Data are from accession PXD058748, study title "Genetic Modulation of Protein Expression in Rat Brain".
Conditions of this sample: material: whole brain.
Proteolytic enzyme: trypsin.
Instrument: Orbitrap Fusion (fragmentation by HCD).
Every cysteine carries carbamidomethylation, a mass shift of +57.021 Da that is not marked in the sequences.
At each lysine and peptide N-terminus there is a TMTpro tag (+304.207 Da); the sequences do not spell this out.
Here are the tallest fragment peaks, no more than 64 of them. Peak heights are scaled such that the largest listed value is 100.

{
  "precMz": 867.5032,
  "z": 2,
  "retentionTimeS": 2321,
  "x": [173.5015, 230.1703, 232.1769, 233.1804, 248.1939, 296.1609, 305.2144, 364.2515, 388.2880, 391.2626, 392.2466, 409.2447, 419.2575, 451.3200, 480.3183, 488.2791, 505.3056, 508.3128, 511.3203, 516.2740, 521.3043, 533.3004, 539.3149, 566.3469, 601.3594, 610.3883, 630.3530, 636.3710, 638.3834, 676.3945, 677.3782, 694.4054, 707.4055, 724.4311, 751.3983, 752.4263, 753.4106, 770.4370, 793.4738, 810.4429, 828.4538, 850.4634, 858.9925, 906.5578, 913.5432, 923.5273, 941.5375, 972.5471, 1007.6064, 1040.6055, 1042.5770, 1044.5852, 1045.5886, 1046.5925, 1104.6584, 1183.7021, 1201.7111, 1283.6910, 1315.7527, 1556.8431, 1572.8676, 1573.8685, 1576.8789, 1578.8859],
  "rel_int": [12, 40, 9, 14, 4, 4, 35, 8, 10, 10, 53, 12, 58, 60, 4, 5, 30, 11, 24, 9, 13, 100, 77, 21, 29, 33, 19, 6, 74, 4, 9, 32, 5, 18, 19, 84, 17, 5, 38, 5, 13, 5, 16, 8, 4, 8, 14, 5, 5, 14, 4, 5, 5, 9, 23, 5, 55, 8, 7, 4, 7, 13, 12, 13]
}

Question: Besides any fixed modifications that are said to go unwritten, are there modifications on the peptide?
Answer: No, there is none to report.

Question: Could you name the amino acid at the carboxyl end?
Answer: Lysine, K.

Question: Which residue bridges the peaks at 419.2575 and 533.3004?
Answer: Taking the difference yields 114.0429, in agreement with asparagine (N), residue mass 114.0429.

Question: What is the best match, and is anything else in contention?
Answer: NNPPTIVQDK 0.99

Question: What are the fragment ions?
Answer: {"296.1609": "internal-PPT", "305.2144": "intact tag", "391.2626": "a1", "409.2447": "internal-PPTI", "419.2575": "b1", "451.3200": "y1", "505.3056": "a2", "508.3128": "internal-PPTIV", "516.2740": "b2-NH3", "533.3004": "b2", "539.3149": "internal-PTIVQ", "566.3469": "y2", "601.3594": "y8++", "630.3530": "b3", "636.3710": "internal-PPTIVQ", "676.3945": "y3-H2O", "677.3782": "y3-NH3", "694.4054": "y3", "793.4738": "y4", "810.4429": "b5-H2O", "828.4538": "b5", "858.9925": "precursor-NH3++", "906.5578": "y5", "913.5432": "a6", "923.5273": "b6-H2O", "941.5375": "b6", "1007.6064": "y6", "1040.6055": "b7", "1104.6584": "y7", "1183.7021": "y8-H2O", "1201.7111": "y8", "1283.6910": "b9", "1315.7527": "y9"}